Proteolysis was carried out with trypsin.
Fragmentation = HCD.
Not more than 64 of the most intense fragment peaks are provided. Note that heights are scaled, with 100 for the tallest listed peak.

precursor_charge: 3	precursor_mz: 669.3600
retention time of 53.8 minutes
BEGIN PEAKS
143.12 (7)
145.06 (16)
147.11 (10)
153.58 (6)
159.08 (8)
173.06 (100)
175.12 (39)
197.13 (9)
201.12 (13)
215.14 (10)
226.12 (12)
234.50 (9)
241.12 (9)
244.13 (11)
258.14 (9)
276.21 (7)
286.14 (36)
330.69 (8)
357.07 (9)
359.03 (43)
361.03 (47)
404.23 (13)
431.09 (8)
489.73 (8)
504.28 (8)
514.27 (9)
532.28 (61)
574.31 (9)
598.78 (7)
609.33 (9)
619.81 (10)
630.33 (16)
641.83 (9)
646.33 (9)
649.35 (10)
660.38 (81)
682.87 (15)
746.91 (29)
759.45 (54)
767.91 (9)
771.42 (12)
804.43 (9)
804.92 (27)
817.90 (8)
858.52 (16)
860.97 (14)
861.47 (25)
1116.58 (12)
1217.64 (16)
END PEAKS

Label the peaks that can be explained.
175.12 (y1); 404.23 (y3); 532.28 (y4); 660.38 (y5); 330.69 (y5++); 759.45 (y6); 858.52 (y7); 1217.64 (y10); 609.33 (y10++); 682.87 (y11++); 746.91 (y12++); 804.43 (y13++); 860.97 (y14++); 574.31 (y14+++); 173.06 (b1); 286.14 (b2); 145.06 (a1); 258.14 (a2); 244.13 (DK internal); 504.28 (LDKF internal); 861.47 (y14++ isotope)

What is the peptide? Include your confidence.
[Carbamyl]-EILDKFTEEVVKQTQR
Certainty: secure, 99%
Other candidates: none in contention